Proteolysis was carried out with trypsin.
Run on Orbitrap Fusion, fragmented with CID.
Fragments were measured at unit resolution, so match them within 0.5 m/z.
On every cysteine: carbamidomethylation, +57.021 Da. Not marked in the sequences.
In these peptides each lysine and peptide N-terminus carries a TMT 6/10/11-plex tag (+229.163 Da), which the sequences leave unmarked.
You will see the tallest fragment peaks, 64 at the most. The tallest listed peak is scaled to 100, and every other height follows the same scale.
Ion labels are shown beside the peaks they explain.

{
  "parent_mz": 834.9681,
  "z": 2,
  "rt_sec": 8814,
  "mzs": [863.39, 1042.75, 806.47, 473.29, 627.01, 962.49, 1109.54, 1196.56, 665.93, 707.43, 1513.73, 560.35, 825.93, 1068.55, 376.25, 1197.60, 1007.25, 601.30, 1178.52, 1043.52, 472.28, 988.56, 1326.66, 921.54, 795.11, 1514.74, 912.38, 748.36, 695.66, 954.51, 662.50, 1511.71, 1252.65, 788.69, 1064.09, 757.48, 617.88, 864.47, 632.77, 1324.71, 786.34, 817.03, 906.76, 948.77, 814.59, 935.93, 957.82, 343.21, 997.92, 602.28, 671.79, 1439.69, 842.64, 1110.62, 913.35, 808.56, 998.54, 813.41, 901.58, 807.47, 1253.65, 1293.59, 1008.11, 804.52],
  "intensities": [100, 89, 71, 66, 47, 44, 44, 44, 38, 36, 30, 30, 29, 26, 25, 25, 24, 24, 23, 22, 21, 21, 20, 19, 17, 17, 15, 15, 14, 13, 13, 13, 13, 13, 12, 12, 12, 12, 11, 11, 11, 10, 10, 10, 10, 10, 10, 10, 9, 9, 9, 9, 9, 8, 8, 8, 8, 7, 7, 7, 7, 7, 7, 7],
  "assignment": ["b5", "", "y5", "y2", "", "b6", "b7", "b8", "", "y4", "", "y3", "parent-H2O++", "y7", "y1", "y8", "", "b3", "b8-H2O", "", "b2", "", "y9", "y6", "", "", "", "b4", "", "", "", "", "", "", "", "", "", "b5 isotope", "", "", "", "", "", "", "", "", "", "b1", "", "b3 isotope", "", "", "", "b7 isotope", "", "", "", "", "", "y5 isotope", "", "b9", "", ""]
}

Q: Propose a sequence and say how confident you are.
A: LEEFDVFSPK (0.99)

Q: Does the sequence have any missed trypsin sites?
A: None present.

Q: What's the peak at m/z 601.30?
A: The identity of the m/z 601.30 peak is b3: the first 3 residues (LEE), charge 1+.

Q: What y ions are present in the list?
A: y1, y2, y3, y4, y5, y6, y7, y8 and y9.

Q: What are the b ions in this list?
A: b1, b2, b3, b4, b5, b6, b7, b8 and b9.